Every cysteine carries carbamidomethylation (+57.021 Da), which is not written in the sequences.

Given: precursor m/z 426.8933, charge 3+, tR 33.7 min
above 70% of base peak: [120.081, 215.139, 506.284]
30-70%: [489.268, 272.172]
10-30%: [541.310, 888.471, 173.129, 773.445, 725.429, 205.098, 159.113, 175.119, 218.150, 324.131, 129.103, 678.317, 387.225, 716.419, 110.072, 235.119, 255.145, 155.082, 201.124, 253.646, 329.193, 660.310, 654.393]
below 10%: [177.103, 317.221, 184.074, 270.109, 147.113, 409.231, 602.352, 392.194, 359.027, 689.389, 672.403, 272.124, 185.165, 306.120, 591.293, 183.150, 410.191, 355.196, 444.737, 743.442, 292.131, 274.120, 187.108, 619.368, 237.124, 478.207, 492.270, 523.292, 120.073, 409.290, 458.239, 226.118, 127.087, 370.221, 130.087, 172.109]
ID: FGSVDGPLPHPR
Probability correct: 0.99
Molecular formula: C58H87N17O16
Monoisotopic mass: 1277.6517 Da
Precursor mass error: +5.0 ppm
Bond coverage: 10 of 11
From protein: Transport and Golgi organization protein 1 homolog (MIA3, Q5JRA6)
Taxon: Homo sapiens
Observed mass: 1277.658 Da
Order not shown by the fragments: F1-G2
Assigned peaks: imm H = 110.072, imm F = 120.081, GP-CO internal = 127.087, GP internal = 155.082, SV-CO internal = 159.113, y1 = 175.119, a2 = 177.103, SV internal = 187.108, b2 = 205.098, PH internal = 235.119, y4^2 = 253.646, y2-NH3 = 255.145, DGP internal = 270.109, VDG internal = 272.124, y2 = 272.172, b3-H2O = 274.120, b3 = 292.131, y7^2 = 387.225, y3 = 409.231, y8^2 = 444.737, y4 = 506.284, y5 = 619.368, y6 = 716.419, y7 = 773.445, y8 = 888.471

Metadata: Sample organism: Homo sapiens. For these spectra the fragmentation method was HCD.